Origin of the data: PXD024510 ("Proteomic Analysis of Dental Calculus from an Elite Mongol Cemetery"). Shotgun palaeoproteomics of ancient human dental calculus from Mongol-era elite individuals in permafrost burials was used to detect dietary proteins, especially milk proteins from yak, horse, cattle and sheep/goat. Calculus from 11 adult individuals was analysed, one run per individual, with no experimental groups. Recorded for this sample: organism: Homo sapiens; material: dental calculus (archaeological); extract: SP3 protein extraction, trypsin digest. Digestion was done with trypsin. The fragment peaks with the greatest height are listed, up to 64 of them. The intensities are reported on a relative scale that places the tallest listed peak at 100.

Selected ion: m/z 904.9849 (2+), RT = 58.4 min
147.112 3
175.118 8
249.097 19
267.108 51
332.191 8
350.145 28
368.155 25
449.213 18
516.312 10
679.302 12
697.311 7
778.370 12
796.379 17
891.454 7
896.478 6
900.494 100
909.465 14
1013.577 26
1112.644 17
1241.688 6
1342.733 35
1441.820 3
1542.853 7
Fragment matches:
y1+ +K: 147.112
y4+ +AGG: 332.191
y6+ +AI: 516.312
y10+: 900.494
y11+ +I: 1013.577
y12+ +V: 1112.644
y13+ +E: 1241.688
y14+ +T: 1342.733
y16+ +TV: 1542.853
b2+ +EH: 267.108
b3+ +T: 368.155
b6+ +VTE: 697.311
b7+ +V: 796.379
b8+ +I: 909.465
b2-H2O+: 249.097
b3-H2O+: 350.145
b4-H2O+: 449.213
b6-H2O+: 679.302
b7-H2O+: 778.370
b8-H2O+: 891.454
Top hit: EHTVTEVIPGMVAIAGGK (secure, 99%)
Modifications: none | Elemental formula: C79H133N21O25S | Error: +2.8 ppm | Share of listed intensity explained: 96% | Bonds covered: 10 of 17 | Order not shown by the fragments: E1-H2, P9-V12, A13-I14, A15-G17